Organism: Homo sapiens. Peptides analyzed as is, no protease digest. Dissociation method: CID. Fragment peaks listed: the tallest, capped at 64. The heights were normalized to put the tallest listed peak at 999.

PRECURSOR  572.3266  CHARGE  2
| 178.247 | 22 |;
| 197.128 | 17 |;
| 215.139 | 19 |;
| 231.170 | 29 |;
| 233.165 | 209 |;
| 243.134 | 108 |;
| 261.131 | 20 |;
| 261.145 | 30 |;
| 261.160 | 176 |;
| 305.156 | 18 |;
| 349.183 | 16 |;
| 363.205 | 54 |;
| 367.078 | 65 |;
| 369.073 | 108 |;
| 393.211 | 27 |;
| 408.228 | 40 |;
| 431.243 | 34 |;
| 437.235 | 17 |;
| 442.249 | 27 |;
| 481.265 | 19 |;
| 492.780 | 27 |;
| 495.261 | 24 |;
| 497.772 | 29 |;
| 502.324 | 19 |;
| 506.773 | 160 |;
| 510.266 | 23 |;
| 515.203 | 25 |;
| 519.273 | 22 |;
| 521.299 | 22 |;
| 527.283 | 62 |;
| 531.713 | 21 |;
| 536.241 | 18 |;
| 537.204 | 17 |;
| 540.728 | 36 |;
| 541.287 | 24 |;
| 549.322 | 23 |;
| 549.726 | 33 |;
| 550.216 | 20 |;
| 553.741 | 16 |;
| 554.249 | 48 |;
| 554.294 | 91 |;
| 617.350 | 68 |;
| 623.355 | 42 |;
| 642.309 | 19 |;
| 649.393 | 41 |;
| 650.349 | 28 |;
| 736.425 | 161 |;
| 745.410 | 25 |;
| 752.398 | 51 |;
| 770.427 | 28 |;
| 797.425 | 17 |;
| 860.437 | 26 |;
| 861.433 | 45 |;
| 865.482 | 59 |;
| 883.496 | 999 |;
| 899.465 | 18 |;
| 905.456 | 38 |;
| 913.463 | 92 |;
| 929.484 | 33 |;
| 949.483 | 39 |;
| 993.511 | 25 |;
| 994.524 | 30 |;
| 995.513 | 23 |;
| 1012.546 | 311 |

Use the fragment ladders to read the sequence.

Precursor m/z 572.3266 at 2+ works out to 1142.639 Da neutral mass.

y series (read from the C-terminus; start 19.018, water plus a proton):
y2 261.145: +242.127 = tentatively E + L/I, or K + N, order unknown
y4 521.299: +260.154 = tentatively F + L/I, order unknown
y5 649.393: +128.094 = K
y6 736.425: +87.032 = S
Mass difference, last y ion to MH+: 407.22 = a stretch that the mass alone does not identify

For the b series, read from the N-terminus and start from a proton (1.007):
b2 261.160: +260.153 = tentatively F + L/I, order unknown
b3 408.228: +147.068 = F
b4 495.261: +87.033 = S
b5 623.355: +128.094 = K
b6 770.427: +147.072 = F
b8 1012.546: +242.119 = tentatively E + L/I, or K + N, or N + Q, order unknown
From the last b ion to the whole peptide (MH+ - H2O): 113.09 = L/I

b 770.427 plus y 261.145 differs from the neutral mass plus two protons by 113.08 = L/I
b 1012.546 plus y 261.145 differs from the neutral mass plus two protons by 129.04 = E

Result: [gap 260.153]FSKFLEL, incomplete where a mass is shown. Leu and Ile weigh the same, so both are written L.

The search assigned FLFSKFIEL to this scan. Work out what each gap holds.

The gap of 260.153 is FL, calculated 260.152.
The peptide's calculated mass is 1142.638 Da.

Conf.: firm, 99%
Identified fragments: 261.145 -> y(2), 521.299 -> y(4), 649.393 -> y(5), 736.425 -> y(6), 261.160 -> b(2), 408.228 -> b(3), 495.261 -> b(4), 623.355 -> b(5), 770.427 -> b(6), 1012.546 -> b(8), 506.773 -> b(8)++, 243.134 -> y(2)-H2O, 995.513 -> b(8)-NH3, 497.772 -> b(8)-H2O++, 233.165 -> a(2), 363.205 -> int. FSK